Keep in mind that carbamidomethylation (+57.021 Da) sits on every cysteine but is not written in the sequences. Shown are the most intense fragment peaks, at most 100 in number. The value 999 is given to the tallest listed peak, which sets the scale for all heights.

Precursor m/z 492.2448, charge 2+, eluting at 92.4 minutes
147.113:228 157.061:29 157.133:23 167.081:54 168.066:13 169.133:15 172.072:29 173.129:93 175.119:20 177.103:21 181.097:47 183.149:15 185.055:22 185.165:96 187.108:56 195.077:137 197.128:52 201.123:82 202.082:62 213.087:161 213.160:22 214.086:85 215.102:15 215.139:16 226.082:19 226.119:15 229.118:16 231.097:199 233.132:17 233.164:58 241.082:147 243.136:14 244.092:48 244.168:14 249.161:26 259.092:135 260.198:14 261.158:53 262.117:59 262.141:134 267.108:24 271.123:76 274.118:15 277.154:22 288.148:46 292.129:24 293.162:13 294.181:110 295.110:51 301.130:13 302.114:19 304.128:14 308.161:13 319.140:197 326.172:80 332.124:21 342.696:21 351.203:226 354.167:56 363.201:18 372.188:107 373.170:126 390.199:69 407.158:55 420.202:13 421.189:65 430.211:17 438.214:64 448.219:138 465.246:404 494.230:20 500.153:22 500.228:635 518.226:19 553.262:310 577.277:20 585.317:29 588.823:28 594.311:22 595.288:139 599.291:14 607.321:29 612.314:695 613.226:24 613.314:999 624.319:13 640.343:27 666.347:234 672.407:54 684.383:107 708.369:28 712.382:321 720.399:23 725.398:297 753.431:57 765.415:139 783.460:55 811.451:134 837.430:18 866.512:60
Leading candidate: EEIFNGFK
Probability: 99%
Chemical formula: C46H66N10O14 | Residues the ladder does not order: none
Fragment ions: y(1) at 147.11; y(2) at 294.18; y(3) at 351.20; y(4) at 465.25; y(5) at 612.31; y(6) at 725.40; y(6)++ at 363.20; b(2) at 259.09; y(2)-NH3 at 277.15; y(4)-NH3 at 448.22; y(5)-NH3 at 595.29; y(6)-NH3 at 708.37; b(2)-H2O at 241.08; b(3)-H2O at 354.17; a(2) at 231.10; internal-FNG at 319.14

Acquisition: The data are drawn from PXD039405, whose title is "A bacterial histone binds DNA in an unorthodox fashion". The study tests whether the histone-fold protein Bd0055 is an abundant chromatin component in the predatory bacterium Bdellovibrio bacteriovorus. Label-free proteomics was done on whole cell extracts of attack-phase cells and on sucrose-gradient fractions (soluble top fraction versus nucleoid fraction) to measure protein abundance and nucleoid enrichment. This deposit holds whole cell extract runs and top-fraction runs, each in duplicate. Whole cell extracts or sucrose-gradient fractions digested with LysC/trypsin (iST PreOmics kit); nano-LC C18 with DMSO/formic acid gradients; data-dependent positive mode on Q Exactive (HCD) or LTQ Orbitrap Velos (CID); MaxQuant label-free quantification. Sample details: organism: Bdellovibrio bacteriovorus; material: cells; extract: whole cell extract; method: Q Exactive, HCD, 120 min gradient. Protease for the digest: trypsin. Fragmented by HCD.